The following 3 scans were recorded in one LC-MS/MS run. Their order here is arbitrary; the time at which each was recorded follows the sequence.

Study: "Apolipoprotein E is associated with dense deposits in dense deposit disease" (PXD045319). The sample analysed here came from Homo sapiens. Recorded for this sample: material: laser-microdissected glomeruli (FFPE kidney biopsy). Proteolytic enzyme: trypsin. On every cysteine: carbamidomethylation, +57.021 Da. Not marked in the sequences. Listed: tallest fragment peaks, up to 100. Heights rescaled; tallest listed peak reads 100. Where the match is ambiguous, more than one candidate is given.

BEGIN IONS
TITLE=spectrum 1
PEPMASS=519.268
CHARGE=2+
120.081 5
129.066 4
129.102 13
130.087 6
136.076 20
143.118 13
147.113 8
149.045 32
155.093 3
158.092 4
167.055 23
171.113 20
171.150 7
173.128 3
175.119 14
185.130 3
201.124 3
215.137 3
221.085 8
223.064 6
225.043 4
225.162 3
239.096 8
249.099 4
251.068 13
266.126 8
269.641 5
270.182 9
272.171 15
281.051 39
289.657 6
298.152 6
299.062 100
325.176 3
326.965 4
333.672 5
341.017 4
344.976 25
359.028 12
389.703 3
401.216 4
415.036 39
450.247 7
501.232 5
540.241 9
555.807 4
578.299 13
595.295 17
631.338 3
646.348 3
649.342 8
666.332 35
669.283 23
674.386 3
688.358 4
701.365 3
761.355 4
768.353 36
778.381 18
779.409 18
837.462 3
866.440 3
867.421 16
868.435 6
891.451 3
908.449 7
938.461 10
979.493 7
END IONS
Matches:
1) VAVVQ[+0.9840]YSDR [99%]
Peak identities: 175.119 y1 +R, 540.241 y4 +YSD, 669.283 y5 +Q[+0.9840], 768.353 y6 +V, 867.421 y7 +V, 938.461 y8 +A, 171.113 b2 +VA, 270.182 b3 +V, 158.092 y1-NH3, 143.118 a2, 136.076 Imm-Y
Retention time: 20.3 min

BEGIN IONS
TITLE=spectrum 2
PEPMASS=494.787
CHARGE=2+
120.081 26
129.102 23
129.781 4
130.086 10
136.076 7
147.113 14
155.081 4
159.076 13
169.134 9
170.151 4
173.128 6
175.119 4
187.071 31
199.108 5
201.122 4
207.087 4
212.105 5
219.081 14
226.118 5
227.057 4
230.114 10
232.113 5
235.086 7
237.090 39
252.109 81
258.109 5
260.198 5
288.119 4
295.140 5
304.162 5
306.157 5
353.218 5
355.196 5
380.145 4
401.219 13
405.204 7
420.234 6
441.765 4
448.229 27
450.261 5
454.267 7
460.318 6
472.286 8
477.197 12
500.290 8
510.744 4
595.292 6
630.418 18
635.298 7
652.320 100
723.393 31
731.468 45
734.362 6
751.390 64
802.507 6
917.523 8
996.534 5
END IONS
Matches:
1) AN[+0.9840]ATGISLIK [99%]
Peak identities: 147.113 y1 +K, 260.198 y2 +I, 460.318 y4 +SL, 630.418 y6 +GI, 731.468 y7 +T, 802.507 y8 +A, 917.523 y9 +N[+0.9840], 187.071 b2 +AN[+0.9840], 258.109 b3 +A, 129.102 y1-H2O, 130.086 y1-NH3, 450.261 y9-H2O++, 159.076 a2, 230.114 a3, 288.119 int N[+0.9840]AT
Retention time: 38.7 min

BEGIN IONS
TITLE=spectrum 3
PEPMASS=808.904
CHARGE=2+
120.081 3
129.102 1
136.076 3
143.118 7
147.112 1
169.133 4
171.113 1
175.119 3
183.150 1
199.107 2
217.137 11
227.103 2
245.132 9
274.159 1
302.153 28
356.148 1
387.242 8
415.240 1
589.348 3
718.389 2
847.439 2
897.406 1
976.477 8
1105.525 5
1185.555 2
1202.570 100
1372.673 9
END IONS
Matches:
1) IMGIPEEEQ[+0.9840]MGLLR [99%]
Peak identities: 175.119 y1 +R, 589.348 y5, 718.389 y6 +Q[+0.9840], 847.439 y7 +E, 976.477 y8 +E, 1105.525 y9 +E, 1202.570 y10 +P, 1372.673 y12 +GI, 245.132 b2 +IM, 302.153 b3 +G, 415.240 b4 +I, 1185.555 y10-NH3, 217.137 a2, 274.159 a3, 387.242 a4, 143.118 int GI-CO, 171.113 int GI, 199.107 int PE-CO, 227.103 int PE, 356.148 int PEE
Retention time: 61.0 min